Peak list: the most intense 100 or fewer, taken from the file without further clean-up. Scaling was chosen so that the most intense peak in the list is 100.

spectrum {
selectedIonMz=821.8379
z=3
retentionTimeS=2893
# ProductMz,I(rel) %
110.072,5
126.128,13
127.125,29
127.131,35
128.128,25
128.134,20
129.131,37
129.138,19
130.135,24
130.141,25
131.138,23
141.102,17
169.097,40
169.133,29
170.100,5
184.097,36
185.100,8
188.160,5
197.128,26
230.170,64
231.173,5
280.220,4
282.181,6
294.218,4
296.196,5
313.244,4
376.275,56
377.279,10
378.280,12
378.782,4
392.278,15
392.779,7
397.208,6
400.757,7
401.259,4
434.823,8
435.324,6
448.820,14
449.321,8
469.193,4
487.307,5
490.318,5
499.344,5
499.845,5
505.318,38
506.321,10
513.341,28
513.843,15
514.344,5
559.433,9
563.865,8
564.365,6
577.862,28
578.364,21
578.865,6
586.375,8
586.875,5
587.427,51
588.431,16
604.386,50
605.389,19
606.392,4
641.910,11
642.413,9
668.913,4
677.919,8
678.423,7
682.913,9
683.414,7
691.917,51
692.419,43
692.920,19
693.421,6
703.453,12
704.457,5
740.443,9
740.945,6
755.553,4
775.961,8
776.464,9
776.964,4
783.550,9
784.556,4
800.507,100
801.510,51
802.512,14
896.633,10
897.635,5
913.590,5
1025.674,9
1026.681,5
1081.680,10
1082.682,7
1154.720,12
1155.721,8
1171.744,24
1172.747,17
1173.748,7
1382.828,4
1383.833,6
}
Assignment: (+229.16)-K(+229.16)PVIEEK(+100.02)PAIPVVEK(+229.16)
Confidence in the match: 90%
Modifications: a TMT 6/10/11-plex tag on the N-terminus, a TMT 6/10/11-plex tag on K1, succinylation on K7 and a TMT 6/10/11-plex tag on K15
Chemical formula: C106[13C]12H198N21[15N]3O31
Calculated monoisotopic mass: 2462.4968 Da
Mass error: -2.0 ppm
Cleavages seen: 13 of 14
Organism: Mus musculus
Neutral mass: 2462.492 Da
Residues whose order the peaks leave open: P2-V3
Peak annotations: 800.51 y5 | 230.17 cleaved tag | 376.28 y1 | 801.51 y5 M+1 | 691.92 b7++ | 587.43 b1 | 604.39 y3 | 692.42 b7++ M+1 | 169.10 int(PA) | 505.32 y2 | 129.13 tag reporter | 127.13 tag reporter | 169.13 int(PV-CO) | 127.13 tag reporter | 577.86 b6++ | 513.34 b5++ | 197.13 int(PV) | 130.14 tag reporter | 128.13 tag reporter | 130.14 tag reporter | 131.14 tag reporter | 578.36 b6++ M+1 | 128.13 tag reporter | 692.92 b7++ M+2 | 129.14 tag reporter | 605.39 y3 M+1 | 141.10 int(PA-CO) | 588.43 b1 M+1 | 392.28 b3++ | 513.84 b5++ M+1 | 448.82 b4++ | 802.51 y5 M+2 | 126.13 tag reporter | 1154.72 b6 | 703.45 y4 | 1081.68 y8 | 377.28 y1 M+1 | 506.32 y2 M+1 | 896.63 b4 | 740.44 b8++ | 1025.67 b5 | 559.43 a1 | 783.55 b3 | 776.46 b9++ M+1 | 682.91 b7-H2O++ | 1155.72 b6 M+1 | 586.38 y3-H2O | 775.96 b9++ | 449.32 b4++ M+1 | 1082.68 y8 M+1 | 400.76 y5++ | 392.78 b3++ M+1 | 683.41 b7-H2O++ M+1 | 578.87 b6++ M+2 | 740.95 b8++ M+1 | 282.18 int(PAI) | 693.42 b7++ M+3 | 1383.83 b7 M+1 | 397.21 int(K(+100.02)PA) | 296.20 int(PVV) | 231.17 cleaved tag M+1 | 897.64 b4 M+1 | 1026.68 b5 M+1 | 704.46 y4 M+1 | 913.59 y6 | 487.31 y2-H2O | 170.10 int(PA) M+1 | 514.34 b5++ M+2 | 776.96 b9++ M+2 | 294.22 b1++ | 1382.83 b7 | 401.26 y5++ M+1 | 606.39 y3 M+2 | 755.55 a3 | 784.56 b3 M+1

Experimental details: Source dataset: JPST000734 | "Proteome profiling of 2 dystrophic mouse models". The sample was obtained from Mus musculus. Experimental condition: strain: C57BL/6 background; material: tibialis anterior muscle; health: mixed: healthy and Duchenne muscular dystrophy models; multiplexed genotypes: wild type, mdx, mdx52 (3 mice each); fraction: IEF fraction 58. Protease used: trypsin. These are HCD spectra acquired on Q Exactive.